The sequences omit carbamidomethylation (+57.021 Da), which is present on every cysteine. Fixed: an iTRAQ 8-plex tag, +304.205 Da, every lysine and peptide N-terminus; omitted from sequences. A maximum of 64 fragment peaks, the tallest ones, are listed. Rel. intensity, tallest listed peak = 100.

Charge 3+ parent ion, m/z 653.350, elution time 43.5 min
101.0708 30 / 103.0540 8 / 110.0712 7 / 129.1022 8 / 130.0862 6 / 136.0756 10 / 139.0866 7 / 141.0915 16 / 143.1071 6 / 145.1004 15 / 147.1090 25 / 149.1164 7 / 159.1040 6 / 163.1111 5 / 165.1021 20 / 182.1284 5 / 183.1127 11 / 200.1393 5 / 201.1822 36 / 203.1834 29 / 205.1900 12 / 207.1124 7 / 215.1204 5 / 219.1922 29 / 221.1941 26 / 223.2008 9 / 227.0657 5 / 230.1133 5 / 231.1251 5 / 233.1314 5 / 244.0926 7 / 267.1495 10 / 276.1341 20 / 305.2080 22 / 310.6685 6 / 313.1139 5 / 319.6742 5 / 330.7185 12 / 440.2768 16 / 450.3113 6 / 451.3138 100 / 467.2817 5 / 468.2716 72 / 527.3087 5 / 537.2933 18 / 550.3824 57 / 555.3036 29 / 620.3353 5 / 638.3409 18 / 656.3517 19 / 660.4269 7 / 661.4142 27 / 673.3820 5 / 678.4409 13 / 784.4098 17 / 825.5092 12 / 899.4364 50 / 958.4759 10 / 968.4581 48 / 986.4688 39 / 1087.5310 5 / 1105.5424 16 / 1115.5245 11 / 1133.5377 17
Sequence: YSTQDSFFQVK
Probability correct: 99%
Formula: C76[13C]14H136N20[15N]2O26 | Monoisotopic mass: 1957.0407 Da | Cleavages seen: 10 of 10 | Observed mass: 1957.028 Da | Residues the ladder does not order: none
Explained peaks: {"101.07": "imm. Q", "136.08": "imm. Y", "230.11": "int(TQ)", "244.09": "int(QD)", "276.13": "int(FQ)", "305.21": "tag ion", "440.28": "a_1", "451.31": "y_1", "468.27": "b_1", "527.31": "a_2", "537.29": "b_2-H2O", "550.38": "y_2", "555.30": "b_2", "638.34": "b_3-H2O", "656.35": "b_3", "660.43": "y_3-H2O", "661.41": "y_3-NH3", "678.44": "y_3", "784.41": "b_4", "825.51": "y_4", "899.44": "b_5", "958.48": "a_6", "968.46": "b_6-H2O", "986.47": "b_6", "1105.54": "a_7", "1115.52": "b_7-H2O", "1133.54": "b_7"}

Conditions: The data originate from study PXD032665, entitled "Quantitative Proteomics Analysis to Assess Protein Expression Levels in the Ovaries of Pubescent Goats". This one is from Capra hircus. Recorded for this sample: strain: Anhui white goat; material: ovary; itraq mix: prepubertal and pubertal ovaries. The sample was digested using trypsin. The mass spectrometer was Q Exactive HF.